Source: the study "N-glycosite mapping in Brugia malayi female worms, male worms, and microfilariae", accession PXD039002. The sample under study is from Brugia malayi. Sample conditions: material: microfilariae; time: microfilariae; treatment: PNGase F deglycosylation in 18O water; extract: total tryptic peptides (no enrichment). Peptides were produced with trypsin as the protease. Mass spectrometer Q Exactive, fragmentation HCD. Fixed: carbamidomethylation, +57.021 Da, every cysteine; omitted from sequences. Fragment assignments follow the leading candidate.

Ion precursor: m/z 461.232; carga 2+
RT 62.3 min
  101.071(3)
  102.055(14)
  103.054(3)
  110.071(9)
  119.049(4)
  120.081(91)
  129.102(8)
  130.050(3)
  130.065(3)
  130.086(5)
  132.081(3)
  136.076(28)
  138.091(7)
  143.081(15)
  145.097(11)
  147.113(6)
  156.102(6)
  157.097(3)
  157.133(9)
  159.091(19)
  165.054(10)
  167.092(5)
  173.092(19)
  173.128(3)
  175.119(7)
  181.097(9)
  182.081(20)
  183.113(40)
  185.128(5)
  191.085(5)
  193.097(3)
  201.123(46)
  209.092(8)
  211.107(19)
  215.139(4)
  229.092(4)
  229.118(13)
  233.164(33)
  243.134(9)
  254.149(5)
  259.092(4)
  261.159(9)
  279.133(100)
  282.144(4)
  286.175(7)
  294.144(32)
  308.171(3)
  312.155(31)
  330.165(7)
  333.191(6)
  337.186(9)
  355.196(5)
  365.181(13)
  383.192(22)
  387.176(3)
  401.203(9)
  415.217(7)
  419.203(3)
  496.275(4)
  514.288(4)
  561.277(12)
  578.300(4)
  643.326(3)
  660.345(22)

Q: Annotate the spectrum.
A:
182.08: y1
279.13: y2
229.12: b2
330.17: b3
401.20: b4
514.29: b5
643.33: b6
211.11: b2-18
312.16: b3-18
383.19: b4-18
496.28: b5-18
102.06: a1
201.12: a2
286.18: internal TAI
415.22: internal TAIE
136.08: imm(Y)

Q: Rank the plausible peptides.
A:
#1 EVTAIEPY: 0.99

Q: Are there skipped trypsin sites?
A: Zero missed sites.

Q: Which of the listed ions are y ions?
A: y1 and y2.

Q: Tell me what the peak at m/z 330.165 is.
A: The ion b3 accounts for m/z 330.165: the first 3 residues (EVT), charge 1+.